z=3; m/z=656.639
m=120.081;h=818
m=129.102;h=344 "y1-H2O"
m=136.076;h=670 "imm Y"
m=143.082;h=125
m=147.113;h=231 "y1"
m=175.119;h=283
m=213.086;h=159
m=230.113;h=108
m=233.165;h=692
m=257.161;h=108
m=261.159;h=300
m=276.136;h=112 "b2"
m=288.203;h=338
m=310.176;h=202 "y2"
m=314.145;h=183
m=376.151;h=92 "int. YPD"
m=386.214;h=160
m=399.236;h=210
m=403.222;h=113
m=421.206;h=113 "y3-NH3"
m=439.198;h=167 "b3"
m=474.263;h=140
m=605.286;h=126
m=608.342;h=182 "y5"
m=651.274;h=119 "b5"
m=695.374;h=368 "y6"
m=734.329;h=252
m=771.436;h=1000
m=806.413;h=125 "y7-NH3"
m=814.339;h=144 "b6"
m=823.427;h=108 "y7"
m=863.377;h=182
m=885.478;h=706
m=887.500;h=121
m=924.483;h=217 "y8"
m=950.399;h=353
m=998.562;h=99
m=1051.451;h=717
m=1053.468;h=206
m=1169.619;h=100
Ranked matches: {"M[Oxidation]KYPDYTETQSGLQYK": 0.99}
Modifications: oxidation on M1; Monoisotopic mass: 1966.8982 Da; Matched intensity: 30%; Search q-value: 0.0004; Stretches of unproven order: M1-K2, P4-D5, T7-E8, G12-Q14
Probable co-eluting peptide: AAGGGINPTVAVER (2+, m/z 656.35): 143.08 -> b2, 175.12 -> y1, 314.15 -> b5, 474.26 -> y4, 771.44 -> y7, 885.48 -> y8, 998.56 -> y9, 1169.62 -> y12

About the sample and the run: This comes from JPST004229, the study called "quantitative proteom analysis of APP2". The sample derives from Arabidopsis thaliana. Digestion of the proteins employed trypsin. Peptides were fragmented with HCD and the spectra were recorded on Orbitrap Exploris 480.